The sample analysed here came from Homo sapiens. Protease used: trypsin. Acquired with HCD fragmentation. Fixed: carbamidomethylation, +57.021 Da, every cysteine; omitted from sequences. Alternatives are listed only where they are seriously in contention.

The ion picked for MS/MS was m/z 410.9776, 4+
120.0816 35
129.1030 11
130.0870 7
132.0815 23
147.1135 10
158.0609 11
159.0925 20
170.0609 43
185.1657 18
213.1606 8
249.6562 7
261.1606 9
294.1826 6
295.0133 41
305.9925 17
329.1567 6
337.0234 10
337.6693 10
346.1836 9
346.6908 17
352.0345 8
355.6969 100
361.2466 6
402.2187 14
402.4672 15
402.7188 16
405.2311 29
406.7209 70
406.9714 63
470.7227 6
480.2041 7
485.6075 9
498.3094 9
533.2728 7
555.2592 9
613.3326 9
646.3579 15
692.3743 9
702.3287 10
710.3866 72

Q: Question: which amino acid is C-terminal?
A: The residue is lysine (K).

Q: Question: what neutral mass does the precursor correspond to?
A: 1639.881 Da, which is the difference m/z − 1.00728 multiplied by 4.

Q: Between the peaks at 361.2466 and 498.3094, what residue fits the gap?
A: Observed difference: 137.0628. Matching residue: histidine (H). Residue mass: 137.0589.

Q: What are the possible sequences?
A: WKEQFLVPDHTIK
Est. probability: 0.99

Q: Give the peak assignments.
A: 147.1135: y1; 361.2466: y3; 498.3094: y4; 249.6562: y4(2+); 613.3326: y5; 710.3866: y6; 355.6969: y6(2+); 405.2311: y7(2+); 485.6075: y12(3+); 129.1030: y1-H2O; 130.0870: y1-NH3; 692.3743: y6-H2O; 346.6908: y6-H2O(2+); 555.2592: b4-NH3; 702.3287: b5-NH3; 406.7209: prec-NH3(4+); 185.1657: int LV-CO; 213.1606: int LV; 261.1606: int FL; 533.2728: int KEQF; 120.0816: imm F; 159.0925: imm W; 406.9714: prec-NH3(4+) isotope

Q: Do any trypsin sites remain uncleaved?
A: 1, after K2.

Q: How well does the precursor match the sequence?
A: Compared with the calculated m/z (410.9753), the error amounts to +5.5 ppm.

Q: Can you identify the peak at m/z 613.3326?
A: You are looking at y5 at m/z 613.3326, which corresponds to the last 5 residues (DHTIK), charge 1+.